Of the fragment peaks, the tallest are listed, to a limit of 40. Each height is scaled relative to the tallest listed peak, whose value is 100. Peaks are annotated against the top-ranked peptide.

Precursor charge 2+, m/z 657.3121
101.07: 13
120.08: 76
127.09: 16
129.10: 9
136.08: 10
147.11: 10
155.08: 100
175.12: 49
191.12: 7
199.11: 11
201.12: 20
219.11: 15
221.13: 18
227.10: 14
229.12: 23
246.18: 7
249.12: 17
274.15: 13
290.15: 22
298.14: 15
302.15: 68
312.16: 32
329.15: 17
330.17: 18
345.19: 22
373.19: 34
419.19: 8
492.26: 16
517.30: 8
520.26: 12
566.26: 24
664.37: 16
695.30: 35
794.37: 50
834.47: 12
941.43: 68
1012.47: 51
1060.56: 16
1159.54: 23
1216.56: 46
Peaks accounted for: 175.12 = y1, 290.15 = y2, 419.19 = y3, 566.26 = y4, 695.30 = y5, 794.37 = y6, 941.43 = y7, 1012.47 = y8, 1159.54 = y9, 1216.56 = y10, 155.08 = b2, 302.15 = b3, 373.19 = b4, 520.26 = b5, 127.09 = a2, 274.15 = a3, 345.19 = a4, 492.26 = a5, 191.12 = int(FA-CO), 201.12 = int(VE-CO), 219.11 = int(FA), 229.12 = int(VE), 120.08 = imm F
Top hit: PGFAFVEFEDR, very strong, 99%
Mods: none
Elemental formula: C62H84N14O18
Calculated monoisotopic mass: 1312.6088 Da
Precursor error: +0.6 ppm
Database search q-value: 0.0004
Measured neutral mass: 1312.610 Da
Termini: one end was not made by the enzyme
Residues the ladder does not order: none

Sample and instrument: Source organism: Drosophila melanogaster. The protein sample was treated with trypsin for digestion. The measurements used Q Exactive as the mass spectrometer and HCD for fragmentation.